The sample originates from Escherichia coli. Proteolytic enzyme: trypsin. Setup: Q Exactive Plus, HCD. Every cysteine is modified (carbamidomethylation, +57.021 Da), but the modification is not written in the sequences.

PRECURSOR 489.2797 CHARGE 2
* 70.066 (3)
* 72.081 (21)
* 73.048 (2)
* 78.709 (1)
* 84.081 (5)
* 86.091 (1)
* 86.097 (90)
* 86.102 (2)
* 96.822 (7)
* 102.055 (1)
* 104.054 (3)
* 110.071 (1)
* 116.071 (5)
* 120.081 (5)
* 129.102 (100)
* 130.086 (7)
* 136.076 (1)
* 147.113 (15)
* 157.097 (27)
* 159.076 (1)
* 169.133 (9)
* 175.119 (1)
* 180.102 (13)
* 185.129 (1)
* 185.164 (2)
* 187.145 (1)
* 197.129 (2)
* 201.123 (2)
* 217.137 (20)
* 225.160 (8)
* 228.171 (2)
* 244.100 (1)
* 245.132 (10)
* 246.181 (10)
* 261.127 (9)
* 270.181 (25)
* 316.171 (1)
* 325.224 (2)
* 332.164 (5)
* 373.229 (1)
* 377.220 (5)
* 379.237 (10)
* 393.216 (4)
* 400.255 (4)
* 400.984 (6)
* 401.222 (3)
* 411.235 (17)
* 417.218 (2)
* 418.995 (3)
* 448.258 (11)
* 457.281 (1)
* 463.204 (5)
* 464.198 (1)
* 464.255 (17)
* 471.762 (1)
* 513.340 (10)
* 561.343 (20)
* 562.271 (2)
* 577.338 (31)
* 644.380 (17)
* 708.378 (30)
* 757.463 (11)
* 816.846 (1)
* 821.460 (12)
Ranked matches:
* GVLM(ox)IAMVK 75%
* GVLMIAM(ox)VK 25%
Positional isomers that this scan does not fully resolve.
Protein's organism: Escherichia coli
Peak annotations (top candidate): {"y_1": 147.11, "y_2": 246.18, "y_3": 377.22, "y_4": 448.26, "y_5": 561.34, "y_6": 708.38, "y_7": 821.46, "y_7^2": 411.24, "b_2": 157.10, "b_3": 270.18, "b_4": 417.22, "y_1-NH3": 130.09, "y_2-H2O": 228.17, "y_6-CH4SO": 644.38, "y_7-CH4SO": 757.46, "y_7-CH4SO^2": 379.24, "a_2": 129.10, "prec-CH4SO^2": 457.28, "IA internal": 185.13, "LM(ox) internal": 261.13, "IAM internal": 316.17, "M(ox)IA internal": 332.16, "M(ox)IAM internal": 463.20, "immonium V": 72.08, "immonium K-NH3": 84.08, "immonium L/I": 86.10, "immonium M": 104.05}